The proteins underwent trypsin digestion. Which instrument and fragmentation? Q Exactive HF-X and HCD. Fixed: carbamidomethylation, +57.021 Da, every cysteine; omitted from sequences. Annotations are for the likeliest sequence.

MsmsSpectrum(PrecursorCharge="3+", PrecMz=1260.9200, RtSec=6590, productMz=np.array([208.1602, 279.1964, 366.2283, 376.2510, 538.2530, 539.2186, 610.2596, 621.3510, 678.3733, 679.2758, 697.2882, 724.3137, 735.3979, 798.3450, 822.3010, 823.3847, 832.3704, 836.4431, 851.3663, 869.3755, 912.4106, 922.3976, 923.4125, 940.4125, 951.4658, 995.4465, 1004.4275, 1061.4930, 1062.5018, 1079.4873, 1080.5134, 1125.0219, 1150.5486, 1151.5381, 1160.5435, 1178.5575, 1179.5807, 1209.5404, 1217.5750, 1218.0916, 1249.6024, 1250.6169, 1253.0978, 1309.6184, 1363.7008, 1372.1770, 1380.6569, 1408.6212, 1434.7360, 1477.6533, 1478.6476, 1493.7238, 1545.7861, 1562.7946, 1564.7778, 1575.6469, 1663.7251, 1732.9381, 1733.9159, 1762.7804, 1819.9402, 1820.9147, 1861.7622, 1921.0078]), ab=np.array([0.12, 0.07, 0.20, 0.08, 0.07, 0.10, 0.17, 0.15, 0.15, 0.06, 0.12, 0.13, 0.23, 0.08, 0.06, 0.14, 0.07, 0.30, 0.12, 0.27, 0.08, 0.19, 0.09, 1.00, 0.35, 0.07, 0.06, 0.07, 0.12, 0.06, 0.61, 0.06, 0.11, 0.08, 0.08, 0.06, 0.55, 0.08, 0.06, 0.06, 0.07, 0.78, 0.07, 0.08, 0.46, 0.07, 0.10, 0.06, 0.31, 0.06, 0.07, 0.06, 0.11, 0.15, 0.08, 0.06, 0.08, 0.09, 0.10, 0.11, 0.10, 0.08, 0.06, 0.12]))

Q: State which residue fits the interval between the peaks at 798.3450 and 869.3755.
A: The difference is 71.0305, which corresponds to alanine (A), residue mass 71.0371.

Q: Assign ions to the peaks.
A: 208.1602 y2 +GK[+4.0251], 279.1964 y3 +A, 366.2283 y4 +S, 621.3510 y7 +PSA, 678.3733 y8 +G, 735.3979 y9 +G, 836.4431 y10 +T, 951.4658 y11 +D, 1080.5134 y12 +E, 1179.5807 y13 +V, 1250.6169 y14 +A, 1363.7008 y15 +L, 1434.7360 y16 +A, 1562.7946 y17 +Q, 1819.9402 y20 +SGL, 539.2186 b6, 610.2596 b7 +A, 697.2882 b8 +S, 798.3450 b9 +T, 869.3755 b10 +A, 940.4125 b11 +A, 1150.5486 b13 +PL, 1575.6469 b16 +S[+79.9663]EE, 1209.5404 b25++, 1062.5018 y12-H2O, 1545.7861 y17-NH3, 1372.1770 y29-H3PO4++, 679.2758 b8-H2O, 851.3663 b10-H2O, 922.3976 b11-H2O, 1477.6533 b16-H3PO4, 1663.7251 b18-H3PO4, 832.3704 b18-H3PO4++, 1762.7804 b19-H3PO4, 1125.0219 b24-H3PO4++, 1160.5435 b25-H3PO4++, 1478.6476 b16-H3PO4 isotope

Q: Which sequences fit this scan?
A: GHGDTAASTAAPLS[+79.9663]EEGEVTSGLQALAVEDTGGPSASAGK[+4.0251] 99%

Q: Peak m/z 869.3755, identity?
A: m/z 869.3755 is identified as b10, representing the first 10 residues (GHGDTAASTA), charge 1+.